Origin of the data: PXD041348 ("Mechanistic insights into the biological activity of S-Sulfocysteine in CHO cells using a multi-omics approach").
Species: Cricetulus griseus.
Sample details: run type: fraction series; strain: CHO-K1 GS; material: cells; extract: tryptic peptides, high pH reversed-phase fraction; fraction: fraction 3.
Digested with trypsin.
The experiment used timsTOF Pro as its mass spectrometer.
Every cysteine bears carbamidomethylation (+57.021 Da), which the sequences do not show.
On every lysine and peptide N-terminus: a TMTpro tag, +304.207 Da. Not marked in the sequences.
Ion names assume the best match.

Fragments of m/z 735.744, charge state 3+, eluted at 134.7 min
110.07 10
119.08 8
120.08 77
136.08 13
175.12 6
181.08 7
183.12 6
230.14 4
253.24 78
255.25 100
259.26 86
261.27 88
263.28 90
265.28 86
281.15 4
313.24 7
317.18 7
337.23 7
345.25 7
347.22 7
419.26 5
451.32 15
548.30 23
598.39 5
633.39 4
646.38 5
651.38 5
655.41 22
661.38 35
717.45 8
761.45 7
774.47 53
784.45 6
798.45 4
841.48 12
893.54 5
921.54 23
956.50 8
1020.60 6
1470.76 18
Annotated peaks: 451.32: y1, 598.39: y2, 655.41: y3, 784.45: y4, 841.48: y5, 956.50: y6, 419.26: b1, 548.30: b2, 661.38: b3, 774.47: b4, 921.54: b5, 1020.60: b6, 633.39: a3, 893.54: a5, 120.08: imm F
Plausible peptides: {"NEILFVTQDGEGFK": 0.99}
Formula: C88[13C]14H159N19[15N]4O30
Calculated mass: 2204.1974 Da
Bonds covered: 12 of 13
Stretches of unproven order: T7-Q8